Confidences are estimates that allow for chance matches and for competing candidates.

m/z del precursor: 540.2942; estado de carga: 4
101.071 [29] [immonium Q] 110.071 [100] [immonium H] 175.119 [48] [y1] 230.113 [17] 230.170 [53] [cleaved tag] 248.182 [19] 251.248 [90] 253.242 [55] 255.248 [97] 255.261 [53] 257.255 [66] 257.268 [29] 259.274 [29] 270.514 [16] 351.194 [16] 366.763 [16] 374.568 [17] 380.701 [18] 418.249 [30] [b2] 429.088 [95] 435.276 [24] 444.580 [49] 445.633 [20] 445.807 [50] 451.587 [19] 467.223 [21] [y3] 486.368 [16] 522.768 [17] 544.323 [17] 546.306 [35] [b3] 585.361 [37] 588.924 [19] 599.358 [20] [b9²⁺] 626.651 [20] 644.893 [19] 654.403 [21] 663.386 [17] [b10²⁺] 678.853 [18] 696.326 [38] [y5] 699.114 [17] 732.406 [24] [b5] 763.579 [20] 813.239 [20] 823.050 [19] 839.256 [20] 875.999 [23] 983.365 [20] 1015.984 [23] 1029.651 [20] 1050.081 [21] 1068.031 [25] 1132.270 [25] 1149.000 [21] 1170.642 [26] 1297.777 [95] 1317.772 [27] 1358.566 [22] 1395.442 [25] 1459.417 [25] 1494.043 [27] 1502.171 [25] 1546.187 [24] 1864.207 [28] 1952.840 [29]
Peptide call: (tmt)-STQVSVRPLQHTQYER
Estimated probability: 0.80
Precursor neutral mass: 2157.148 Da

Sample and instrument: The sample derives from Cyprinodon variegatus. Recorded for this sample: run type: fraction series; material: liver; sex: male; TMT mix: 5 ethinyl estradiol 100 ng/L pools and 5 solvent control (DMSO) pools; time: 7 days exposure. The proteins underwent trypsin digestion. These spectra were measured on LTQ Orbitrap Elite.